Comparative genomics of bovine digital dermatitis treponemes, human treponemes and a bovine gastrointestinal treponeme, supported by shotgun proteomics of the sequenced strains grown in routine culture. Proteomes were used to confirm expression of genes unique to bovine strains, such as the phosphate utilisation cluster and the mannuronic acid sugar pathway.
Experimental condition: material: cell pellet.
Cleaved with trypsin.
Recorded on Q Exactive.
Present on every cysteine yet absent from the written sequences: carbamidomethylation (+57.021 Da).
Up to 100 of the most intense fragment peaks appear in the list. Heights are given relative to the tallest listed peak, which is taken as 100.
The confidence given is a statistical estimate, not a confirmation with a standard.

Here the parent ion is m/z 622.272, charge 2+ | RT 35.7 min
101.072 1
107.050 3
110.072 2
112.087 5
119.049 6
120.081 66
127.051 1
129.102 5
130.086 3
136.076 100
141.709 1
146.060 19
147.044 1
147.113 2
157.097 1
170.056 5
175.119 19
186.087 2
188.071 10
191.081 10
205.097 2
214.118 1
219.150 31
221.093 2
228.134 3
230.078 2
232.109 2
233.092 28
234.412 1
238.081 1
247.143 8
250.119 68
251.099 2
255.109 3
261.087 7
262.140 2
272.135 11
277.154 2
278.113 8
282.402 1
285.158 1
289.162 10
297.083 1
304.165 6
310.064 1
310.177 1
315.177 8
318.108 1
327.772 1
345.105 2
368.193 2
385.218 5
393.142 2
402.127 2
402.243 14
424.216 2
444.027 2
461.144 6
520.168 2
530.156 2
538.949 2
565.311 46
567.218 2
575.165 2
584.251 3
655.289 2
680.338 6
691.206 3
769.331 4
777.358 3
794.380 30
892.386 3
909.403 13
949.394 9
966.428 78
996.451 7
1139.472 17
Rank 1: NYGDNDYLNR
Est. probability: 99%
Monoisotopic mass: 1242.5265 Da
Explained intensity: 60%
Bonds covered: 8 of 9
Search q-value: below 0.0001
Observed mass: 1242.529 Da
Order taken from the database: N1-Y2
Peak annotations:
- 175.119: y1 +R
- 289.162: y2 +N
- 402.243: y3 +L
- 565.311: y4 +Y
- 680.338: y5 +D
- 794.380: y6 +N
- 909.403: y7 +D
- 966.428: y8 +G
- 278.113: b2 +NY
- 272.135: y2-NH3
- 385.218: y3-NH3
- 777.358: y6-NH3
- 892.386: y7-NH3
- 949.394: y8-NH3
- 261.087: b2-NH3
- 318.108: b3-NH3
- 250.119: a2
- 221.093: int. YG
- 228.134: int. LN
- 230.078: int. DN
- 277.154: int. YL
- 345.105: int. DND
- 393.142: int. NDY
- 402.127: int. GDND
- 112.087: immonium R-NH3
- 136.076: immonium Y
Probably mixed in: FVGAVNACNYK [z=2] - y1 147.113, b2 247.143, b3 304.165, y2 310.177, y3 424.216, y4 584.251, y5 655.289, y6 769.331, y9 996.451